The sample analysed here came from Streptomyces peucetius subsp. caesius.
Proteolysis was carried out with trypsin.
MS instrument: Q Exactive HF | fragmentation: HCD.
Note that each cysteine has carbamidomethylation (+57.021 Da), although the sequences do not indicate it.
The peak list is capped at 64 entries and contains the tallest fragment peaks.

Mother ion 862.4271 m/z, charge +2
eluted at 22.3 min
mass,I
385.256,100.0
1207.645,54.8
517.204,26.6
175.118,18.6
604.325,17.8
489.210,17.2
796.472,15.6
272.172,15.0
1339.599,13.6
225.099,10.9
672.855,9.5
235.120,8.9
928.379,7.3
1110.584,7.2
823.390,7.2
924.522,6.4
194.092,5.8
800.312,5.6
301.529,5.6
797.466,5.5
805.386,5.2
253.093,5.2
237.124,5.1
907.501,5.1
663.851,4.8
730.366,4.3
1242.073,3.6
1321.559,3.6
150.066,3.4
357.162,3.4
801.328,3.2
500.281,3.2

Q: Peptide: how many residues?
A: 15 residues.

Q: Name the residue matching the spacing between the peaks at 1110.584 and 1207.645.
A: The match is proline (P): gap 97.061, residue mass 97.053.

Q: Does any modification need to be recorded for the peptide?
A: None.

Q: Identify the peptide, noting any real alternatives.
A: TYDHPGEQPAKDPIR
Estimated probability: 0.99

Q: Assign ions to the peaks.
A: y(1) (175.118), int(DH-CO) (225.099), int(HP) (235.120), a(2) (237.124), int(DH) (253.093), y(3) (385.256), a(4) (489.210), y(4) (500.281), b(4) (517.204), y(11)²⁺ (604.325), y(12)-H2O²⁺ (663.851), y(12)²⁺ (672.855), y(13)²⁺ (730.366), y(7) (796.472), b(7) (800.312), y(8)-NH3 (907.501), y(8) (924.522), b(8) (928.379), y(10) (1110.584), y(11) (1207.645), b(12)-H2O (1321.559), b(12) (1339.599)

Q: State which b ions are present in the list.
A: b4, b7, b8 and b12.

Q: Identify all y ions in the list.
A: y1, y3, y4, y7, y8, y10, y11, y12 and y13.

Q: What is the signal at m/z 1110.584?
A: That peak, m/z 1110.584, is y(10): the last 10 residues (GEQPAKDPIR), charge 1+.

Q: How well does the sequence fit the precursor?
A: Theory gives m/z 862.4236; the error is then +4.1 ppm.